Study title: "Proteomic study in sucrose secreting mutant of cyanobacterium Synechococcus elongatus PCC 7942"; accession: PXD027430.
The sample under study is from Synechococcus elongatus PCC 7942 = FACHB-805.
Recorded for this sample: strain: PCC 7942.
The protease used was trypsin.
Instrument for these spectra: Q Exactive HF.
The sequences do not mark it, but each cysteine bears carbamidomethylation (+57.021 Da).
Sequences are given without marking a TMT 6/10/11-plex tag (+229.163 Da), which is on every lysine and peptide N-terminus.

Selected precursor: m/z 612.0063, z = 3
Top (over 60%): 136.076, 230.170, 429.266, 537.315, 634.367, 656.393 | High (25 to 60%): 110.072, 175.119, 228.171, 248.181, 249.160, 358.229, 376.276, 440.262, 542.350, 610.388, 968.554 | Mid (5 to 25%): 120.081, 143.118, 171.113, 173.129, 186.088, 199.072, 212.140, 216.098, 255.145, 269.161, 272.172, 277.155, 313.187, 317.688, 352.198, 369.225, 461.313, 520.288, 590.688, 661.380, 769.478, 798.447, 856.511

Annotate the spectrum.
y1 175.119, y2 272.172, y4 440.262, y5 537.315, y5 2+ 269.161, y6 634.367, y6 2+ 317.688, b1 358.229, b2 429.266, b3 542.350, b4 656.393, b5 769.478, b6 856.511, y2-NH3 255.145, y5-NH3 520.288, int. NT 216.098, whole tag 230.170

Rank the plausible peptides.
1) QALNLSENTPPPAPR	99%